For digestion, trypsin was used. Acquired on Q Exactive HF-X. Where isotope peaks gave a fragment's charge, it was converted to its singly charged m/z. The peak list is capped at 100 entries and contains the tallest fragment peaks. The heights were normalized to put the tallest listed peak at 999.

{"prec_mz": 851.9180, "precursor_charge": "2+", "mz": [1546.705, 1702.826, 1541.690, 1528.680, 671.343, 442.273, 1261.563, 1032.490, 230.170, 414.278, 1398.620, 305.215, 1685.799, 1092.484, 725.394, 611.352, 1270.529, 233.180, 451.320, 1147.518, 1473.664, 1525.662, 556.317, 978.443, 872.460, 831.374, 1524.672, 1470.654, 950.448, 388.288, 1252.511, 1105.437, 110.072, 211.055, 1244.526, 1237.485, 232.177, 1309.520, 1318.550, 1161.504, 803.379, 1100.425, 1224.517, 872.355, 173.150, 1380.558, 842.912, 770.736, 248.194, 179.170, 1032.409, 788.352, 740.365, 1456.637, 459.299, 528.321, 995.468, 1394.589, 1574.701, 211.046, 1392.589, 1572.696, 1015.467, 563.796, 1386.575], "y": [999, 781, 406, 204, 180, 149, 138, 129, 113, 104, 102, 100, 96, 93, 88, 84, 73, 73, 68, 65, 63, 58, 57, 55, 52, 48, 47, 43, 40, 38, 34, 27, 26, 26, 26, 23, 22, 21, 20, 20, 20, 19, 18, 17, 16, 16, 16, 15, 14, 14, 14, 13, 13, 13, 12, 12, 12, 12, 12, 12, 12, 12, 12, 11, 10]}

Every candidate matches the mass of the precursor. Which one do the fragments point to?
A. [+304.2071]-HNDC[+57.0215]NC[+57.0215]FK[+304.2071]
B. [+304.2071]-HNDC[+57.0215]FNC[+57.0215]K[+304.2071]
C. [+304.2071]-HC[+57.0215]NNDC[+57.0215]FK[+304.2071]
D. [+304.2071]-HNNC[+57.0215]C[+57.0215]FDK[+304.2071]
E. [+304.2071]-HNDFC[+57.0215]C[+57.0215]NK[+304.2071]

B, sequence [+304.2071]-HNDC[+57.0215]FNC[+57.0215]K[+304.2071]. Matching the b and y ions to the spectrum gives 11 for A, 14 for B, 5 for C, 6 for D and 10 for E.

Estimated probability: 0.99
Ion assignments:
451.320,y1
611.352,y2
725.394,y3
872.460,y4
1032.490,y5
1147.518,y6
1261.563,y7
442.273,b1
556.317,b2
671.343,b3
831.374,b4
978.443,b5
1092.484,b6
1252.511,b7
1015.467,y5-NH3
1244.526,y7-NH3
414.278,a1
528.321,a2
803.379,a4
950.448,a5
1224.517,a7
842.912,parent-H2O++
1702.826,parent
110.072,Imm-H
305.215,whole tag